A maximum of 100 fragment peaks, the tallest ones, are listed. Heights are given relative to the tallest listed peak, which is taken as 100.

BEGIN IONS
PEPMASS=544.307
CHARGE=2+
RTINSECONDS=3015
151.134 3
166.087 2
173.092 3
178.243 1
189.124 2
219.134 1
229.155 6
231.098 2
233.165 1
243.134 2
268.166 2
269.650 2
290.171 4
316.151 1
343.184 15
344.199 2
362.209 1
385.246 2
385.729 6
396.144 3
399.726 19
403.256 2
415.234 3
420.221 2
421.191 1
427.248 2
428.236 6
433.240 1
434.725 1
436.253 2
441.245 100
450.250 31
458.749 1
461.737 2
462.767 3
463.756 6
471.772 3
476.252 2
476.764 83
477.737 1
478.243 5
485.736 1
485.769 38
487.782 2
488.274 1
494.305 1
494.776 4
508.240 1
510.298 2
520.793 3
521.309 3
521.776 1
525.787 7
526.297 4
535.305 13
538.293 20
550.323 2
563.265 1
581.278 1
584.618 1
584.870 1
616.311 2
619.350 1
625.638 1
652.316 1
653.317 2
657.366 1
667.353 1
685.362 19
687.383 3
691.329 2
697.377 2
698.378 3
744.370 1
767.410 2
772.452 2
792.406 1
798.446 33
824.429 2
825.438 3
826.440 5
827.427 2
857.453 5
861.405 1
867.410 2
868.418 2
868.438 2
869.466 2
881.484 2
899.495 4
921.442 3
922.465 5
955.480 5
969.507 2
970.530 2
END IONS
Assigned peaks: 173.092 int. TA, 189.124 y2, 269.650 b4²⁺, 290.171 y3, 343.184 b5²⁺, 344.199 y6²⁺, 362.209 int. FLT, 385.246 y4-H2O, 399.726 b6²⁺, 403.256 y4, 441.245 b7-H2O²⁺, 450.250 b7²⁺, 476.764 b8-H2O²⁺, 485.769 b8²⁺, 510.298 a4, 535.305 precursor-H2O²⁺, 538.293 b4, 550.323 y5, 657.366 a5, 667.353 b5-H2O, 685.362 b5, 687.383 y6, 798.446 b6, 881.484 b7-H2O, 899.495 b7, 970.530 b8
Likeliest peptide: RMLHFLTAV
Est. probability: 0.99
Modifications: none
Molecular formula: C50H82N14O11S
Theoretical neutral mass: 1086.6008 Da
Explained intensity: 71%
Bond coverage: 6 of 8
Protein match: Ataxin-2-like protein (ATXN2L, Q8WWM7)
Location: 122-130
Stretches of unproven order: R1-L3

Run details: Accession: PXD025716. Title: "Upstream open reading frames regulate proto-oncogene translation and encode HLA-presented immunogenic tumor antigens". The analysed material came from Homo sapiens. HLA class I immunoaffinity purification with pan-HLA antibody W6/32 from CD34-enriched progenitor cells; peptides separated on 25 cm PepMap nano-LC column, 90 min gradient, Orbitrap Fusion Lumos, data-dependent top-speed CID, m/z 400–650. Digestion: none; peptides measured without protease treatment. Fragmentation was done with CID.